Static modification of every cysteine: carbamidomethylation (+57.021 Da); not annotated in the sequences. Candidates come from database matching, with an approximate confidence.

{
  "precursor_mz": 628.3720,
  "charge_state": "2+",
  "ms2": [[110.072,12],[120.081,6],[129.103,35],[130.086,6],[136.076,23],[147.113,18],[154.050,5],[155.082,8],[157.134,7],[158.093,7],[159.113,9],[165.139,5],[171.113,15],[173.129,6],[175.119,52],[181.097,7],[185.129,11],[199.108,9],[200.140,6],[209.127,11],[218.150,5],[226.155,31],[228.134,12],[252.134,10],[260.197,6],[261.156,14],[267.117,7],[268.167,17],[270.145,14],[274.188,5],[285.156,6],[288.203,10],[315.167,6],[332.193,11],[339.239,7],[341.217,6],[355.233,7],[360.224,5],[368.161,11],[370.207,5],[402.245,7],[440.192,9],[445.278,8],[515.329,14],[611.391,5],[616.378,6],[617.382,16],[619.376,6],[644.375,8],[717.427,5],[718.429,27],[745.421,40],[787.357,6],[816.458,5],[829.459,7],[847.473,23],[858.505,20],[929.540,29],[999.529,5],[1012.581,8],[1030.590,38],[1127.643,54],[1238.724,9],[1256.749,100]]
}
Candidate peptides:
1. KPTAITEIGAVR 99%
Molecular formula: C55H98N16O17; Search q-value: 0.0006; Measured neutral mass: 1254.729 Da; Residues whose order the peaks leave open: G9-A10
Interpreted peaks:
- y_11, 1127.643
- y_1, 175.119
- y_7, 745.421
- y_10, 1030.590
- b_2, 226.155
- y_9, 929.540
- y_8, 858.505
- PTA internal, 270.145
- y_5, 515.329
- GAV internal, 228.134
- b_2-NH3, 209.127
- PTA-H2O internal, 252.134
- y_10-H2O, 1012.581
- y_6, 644.375
- y_1-NH3, 158.093
- y_4, 402.245
- IGAV internal, 341.217
- y_2, 274.188

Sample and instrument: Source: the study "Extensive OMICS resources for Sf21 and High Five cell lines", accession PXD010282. The study covers Spodoptera frugiperda and Trichoplusia ni. Experimental condition: strain: Sf21; material: cells; extract: tryptic peptides, high pH reversed-phase prefractionated; method: MaxQuant Andromeda peak list, HCD FTMS. Proteins were cut into peptides with trypsin. The peak lists were processed by MaxQuant, which moves fragments of known charge to their 1+ m/z.